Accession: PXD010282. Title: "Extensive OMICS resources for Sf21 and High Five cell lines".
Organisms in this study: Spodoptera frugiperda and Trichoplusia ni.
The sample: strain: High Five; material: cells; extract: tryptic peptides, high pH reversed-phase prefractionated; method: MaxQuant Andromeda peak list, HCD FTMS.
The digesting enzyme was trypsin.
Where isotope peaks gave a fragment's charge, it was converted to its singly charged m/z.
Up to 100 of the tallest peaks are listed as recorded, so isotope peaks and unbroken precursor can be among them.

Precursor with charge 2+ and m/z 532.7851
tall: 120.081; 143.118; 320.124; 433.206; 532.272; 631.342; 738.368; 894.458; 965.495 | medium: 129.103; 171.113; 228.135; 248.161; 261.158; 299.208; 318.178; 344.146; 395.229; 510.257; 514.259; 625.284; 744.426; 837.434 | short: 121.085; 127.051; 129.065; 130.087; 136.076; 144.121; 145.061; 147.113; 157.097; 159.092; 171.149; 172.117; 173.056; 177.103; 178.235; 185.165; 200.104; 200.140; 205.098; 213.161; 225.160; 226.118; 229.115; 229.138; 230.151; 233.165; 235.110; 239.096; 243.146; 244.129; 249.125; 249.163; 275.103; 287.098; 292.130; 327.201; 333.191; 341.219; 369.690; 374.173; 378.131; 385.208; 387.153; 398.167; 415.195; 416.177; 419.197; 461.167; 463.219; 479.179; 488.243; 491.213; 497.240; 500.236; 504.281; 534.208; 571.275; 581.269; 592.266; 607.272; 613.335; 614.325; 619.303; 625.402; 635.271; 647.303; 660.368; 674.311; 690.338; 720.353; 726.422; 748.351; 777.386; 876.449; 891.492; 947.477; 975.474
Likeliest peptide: VAGVIDDFTK - secure
Modifications: none
Elemental formula: C48H77N11O16
Mass error: +0.6 ppm
Share of listed intensity explained: 64%
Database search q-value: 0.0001
From protein: Uncharacterized protein LOC113500711 (LOC113500711, A0A7E5W9S7)
Location: 61-70
Residues whose order the peaks leave open: none
Peaks accounted for:
120.081: Imm-F
121.085: Imm-F iso1
129.065: int AG
129.103: y(1)-H2O
130.087: y(1)-NH3
143.118: a(2)
144.121: a(2) iso1
147.113: y(1)
157.097: int GV
171.113: b(2)
172.117: b(2) iso1
185.165: int VI-CO
200.140: a(3)
213.161: int VI
228.135: b(3)
229.138: b(3) iso1
230.151: y(2)-H2O
248.161: y(2)
249.125: int FT
249.163: y(2) iso1
299.208: a(4)
327.201: b(4)
341.219: int AGVI
344.146: int IDD
369.690: y(6)²⁺
378.131: int DDF
385.208: int GVID
395.229: y(3)
479.179: int DDFT
491.213: int IDDF
510.257: y(4)
607.272: y(5)-H2O
625.284: y(5)
720.353: y(6)-H2O
738.368: y(6)
837.434: y(7)
876.449: y(8)-H2O
894.458: y(8)
947.477: y(9)-H2O
965.495: y(9)